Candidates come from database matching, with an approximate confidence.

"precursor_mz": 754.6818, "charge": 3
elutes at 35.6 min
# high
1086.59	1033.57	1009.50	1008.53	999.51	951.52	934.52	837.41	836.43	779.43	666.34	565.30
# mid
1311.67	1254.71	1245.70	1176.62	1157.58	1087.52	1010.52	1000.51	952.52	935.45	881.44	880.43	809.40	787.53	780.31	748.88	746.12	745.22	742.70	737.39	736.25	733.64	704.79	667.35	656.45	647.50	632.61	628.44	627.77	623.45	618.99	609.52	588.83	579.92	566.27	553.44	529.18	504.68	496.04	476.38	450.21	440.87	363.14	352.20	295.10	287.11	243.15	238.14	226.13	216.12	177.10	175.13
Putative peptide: TLHPDNMAAGPASYGLTDSMGR
Probability: 0.99
Lower-ranked matches: n/a
Elemental formula: C94H148N28O33S2
Mass error: +1.4 ppm
Matched intensity: 79%
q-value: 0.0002
Source protein: GGGtGRT protein (Ccel_0323, B8I5P3)
Residues: 265-286
Species: Ruminiclostridium cellulolyticum
Precursor neutral mass: 2261.024 Da
Residues the ladder does not order: T1-H3, P4-M7, M20-G21
Peak identities: 836.43 [y8], 1008.53 [b10], 666.34 [y6], 999.51 [y9], 837.41 [y8 isotope], 1086.59 [y10], 951.52 [b9], 1009.50 [b10 isotope], 934.52 [b9-NH3], 565.30 [y5], 779.43 [y7], 627.77 [y12++], 450.21 [y4], 363.14 [y3], 647.50 [y13-H2O++], 880.43 [b8], 1087.52 [y10 isotope], 623.45 [b13-H2O++], 667.35 [y6 isotope], 742.70 [b15++], 809.40 [b7], 1000.51 [y9 isotope], 952.52 [b9 isotope], 476.38 [b9++], 656.45 [y13++], 588.83 [b12++], 1157.58 [y11], 1254.71 [y12], 440.87 [b8++], 352.20 [b3], 632.61 [b13++], 618.99 [y12-H2O++], 553.44 [b11++], 881.44 [b8 isotope], 1176.62 [b12], 704.79 [b14-H2O++], 748.88 [parent-H2O+++], 175.13 [y1], 780.31 [y7 isotope], 935.45 [b9-NH3 isotope], 1311.67 [y13], 566.27 [y5 isotope]

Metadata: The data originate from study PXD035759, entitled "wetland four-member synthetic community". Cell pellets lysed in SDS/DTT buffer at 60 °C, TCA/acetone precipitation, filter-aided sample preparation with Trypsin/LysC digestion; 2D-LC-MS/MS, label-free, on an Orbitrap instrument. The enzyme used for digestion was trypsin. Acquired on LTQ Orbitrap Elite with HCD. Fragment masses are of low resolution, good to about 0.5 m/z.